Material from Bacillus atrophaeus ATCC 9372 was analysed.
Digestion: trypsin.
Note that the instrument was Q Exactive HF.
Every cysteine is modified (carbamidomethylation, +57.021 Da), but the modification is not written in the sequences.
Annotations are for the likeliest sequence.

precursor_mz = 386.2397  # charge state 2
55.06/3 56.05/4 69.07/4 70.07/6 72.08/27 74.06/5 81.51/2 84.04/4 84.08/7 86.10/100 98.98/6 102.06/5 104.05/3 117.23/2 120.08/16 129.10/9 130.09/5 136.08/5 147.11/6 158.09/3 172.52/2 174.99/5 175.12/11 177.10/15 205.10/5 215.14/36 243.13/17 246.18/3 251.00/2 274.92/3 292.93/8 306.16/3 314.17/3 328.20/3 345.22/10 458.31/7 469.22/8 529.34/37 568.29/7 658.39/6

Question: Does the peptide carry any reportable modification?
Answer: The answer is no.

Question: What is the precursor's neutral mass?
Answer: 770.465 Da, found by subtracting 1.00728 from the m/z and multiplying the difference by 2.

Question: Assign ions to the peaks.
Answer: y1 +R at 175.12, y3 +GI at 345.22, y4 +L at 458.31, y5 +A at 529.34, y6 +E at 658.39, b2 +IE at 243.13, b3 +A at 314.17, y1-NH3 at 158.09, y3-NH3 at 328.20, a2 at 215.14, immonium E-H2O at 84.04, immonium L/I at 86.10, immonium E at 102.06

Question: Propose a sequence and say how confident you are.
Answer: IEALGIR
Conf.: 99%